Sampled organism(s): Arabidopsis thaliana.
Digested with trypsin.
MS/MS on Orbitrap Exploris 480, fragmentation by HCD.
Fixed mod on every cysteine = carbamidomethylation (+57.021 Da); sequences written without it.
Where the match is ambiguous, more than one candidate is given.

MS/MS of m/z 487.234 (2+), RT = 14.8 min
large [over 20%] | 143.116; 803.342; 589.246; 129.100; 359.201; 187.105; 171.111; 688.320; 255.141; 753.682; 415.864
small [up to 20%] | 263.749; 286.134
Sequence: AVDVDDSPR
Estimated probability: 99%
Other candidates: -
Monoisotopic mass: 972.4512 Da | Bond coverage: 4 of 8 | Order taken from the database: A1-V2, S7-R9
Peak assignments: a2+ at 143.12, b2+ at 171.11, y2-NH3+ at 255.14, b3+ at 286.13, y3+ at 359.20, y5+ at 589.25, y6+ at 688.32, y7+ at 803.34